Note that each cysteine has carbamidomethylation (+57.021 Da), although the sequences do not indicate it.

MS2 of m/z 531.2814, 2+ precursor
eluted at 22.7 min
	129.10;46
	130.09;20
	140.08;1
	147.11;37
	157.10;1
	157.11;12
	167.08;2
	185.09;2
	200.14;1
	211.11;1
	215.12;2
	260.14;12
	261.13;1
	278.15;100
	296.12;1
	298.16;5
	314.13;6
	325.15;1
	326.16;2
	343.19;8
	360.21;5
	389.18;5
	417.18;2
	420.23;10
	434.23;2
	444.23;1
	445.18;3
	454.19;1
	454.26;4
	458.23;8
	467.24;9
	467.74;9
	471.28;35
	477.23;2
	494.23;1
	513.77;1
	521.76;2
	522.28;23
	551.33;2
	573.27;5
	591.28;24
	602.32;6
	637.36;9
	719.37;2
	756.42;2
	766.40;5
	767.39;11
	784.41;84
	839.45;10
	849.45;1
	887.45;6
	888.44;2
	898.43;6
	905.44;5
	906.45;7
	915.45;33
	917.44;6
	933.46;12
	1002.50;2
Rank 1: RWKPSEMK - near certain
Mods: none; Elemental formula: C47H76N14O12S; Calculated mass: 1060.5488 Da; Mass error: -0.5 ppm; Share of listed intensity explained: 81%; Protein: Ubiquitin carboxyl-terminal hydrolase 47 (USP47, Q96K76); Protein's organism: Homo sapiens; Residues the ladder does not order: R1-W2, S5-E6
Matched peaks: y1-H2O at 129.10, y1-NH3 at 130.09, y1 at 147.11, int PS-CO at 157.10, int PS-H2O at 167.08, int PS at 185.09, y2-H2O at 260.14, y2-NH3 at 261.13, y2 at 278.15, int PSE-H2O at 296.12, int PSE at 314.13, b2-NH3 at 326.16, b2 at 343.19, y3-H2O at 389.18, int PSEM at 445.18, b3-NH3 at 454.26, b7^2 at 458.23, b3 at 471.28, y4 at 494.23, precursor-H2O^2 at 522.28, y5-H2O at 573.27, y5 at 591.28, b5-H2O at 637.36, y6 at 719.37, a6 at 756.42, b6-H2O at 766.40, b6-NH3 at 767.39, b6 at 784.41, y7-H2O at 887.45, y7-NH3 at 888.44, b7-NH3 at 898.43, b7 at 915.45

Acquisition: Organism of origin: Homo sapiens. Proteins were subjected to digestion with trypsin. Frag. method: HCD.